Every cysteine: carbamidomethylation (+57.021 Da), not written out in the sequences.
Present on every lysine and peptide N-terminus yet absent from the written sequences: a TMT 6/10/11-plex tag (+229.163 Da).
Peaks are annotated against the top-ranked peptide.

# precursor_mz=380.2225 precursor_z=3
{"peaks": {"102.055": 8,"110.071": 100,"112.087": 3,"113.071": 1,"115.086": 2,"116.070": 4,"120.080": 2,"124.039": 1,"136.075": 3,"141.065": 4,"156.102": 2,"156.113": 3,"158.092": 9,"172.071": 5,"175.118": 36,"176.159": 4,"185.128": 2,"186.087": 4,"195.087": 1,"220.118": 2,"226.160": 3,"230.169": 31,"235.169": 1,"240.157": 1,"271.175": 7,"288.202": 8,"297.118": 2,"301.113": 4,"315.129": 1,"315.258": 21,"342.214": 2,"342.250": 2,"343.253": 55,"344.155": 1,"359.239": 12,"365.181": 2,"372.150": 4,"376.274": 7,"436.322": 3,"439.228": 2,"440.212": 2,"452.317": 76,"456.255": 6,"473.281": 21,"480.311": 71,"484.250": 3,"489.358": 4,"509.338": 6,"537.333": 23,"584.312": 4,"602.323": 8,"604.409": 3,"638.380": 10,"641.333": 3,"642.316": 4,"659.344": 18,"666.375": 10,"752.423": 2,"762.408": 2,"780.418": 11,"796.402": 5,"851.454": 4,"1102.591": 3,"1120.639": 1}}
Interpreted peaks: y1 (175.118), y2 (288.202), y3 (359.239), y4 (473.281), y5 (602.323), y6 (659.344), y7 (796.402), b1 (343.253), b2 (480.311), b3 (537.333), b4 (666.375), b5 (780.418), b6 (851.454), y1-17 (158.092), y2-17 (271.175), y3-17 (342.214), y4-17 (456.255), y5-18 (584.312), y6-18 (641.333), y6-17 (642.316), b5-18 (762.408), a1 (315.258), a2 (452.317), a3 (509.338), a4 (638.380), a5 (752.423), internal-AI (185.128), internal-NA (186.087), internal-HG (195.087), internal-ENA-18 (297.118), internal-GEN (301.113), internal-ENA (315.129), internal-GENA (372.150), immonium E (102.055), immonium H (110.071), immonium R-17 (112.087), cleaved tag (230.169)
First choice: IHGENAIR - confident
PTMs: only the fixed ones
Error: -0.1 ppm
Explained intensity: 89%
Bond coverage: 7 of 7
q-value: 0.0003
From protein: Charged multivesicular body protein 1b (NEMVEDRAFT_v1g226856, A7S5F7)
Organism: Nematostella vectensis
Order taken from the database: none

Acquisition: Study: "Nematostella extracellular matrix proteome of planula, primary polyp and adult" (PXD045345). This one is from Nematostella vectensis. Sample details: material: decellularized mesoglea (extracellular matrix). Digest: trypsin. Recorded on Q Exactive.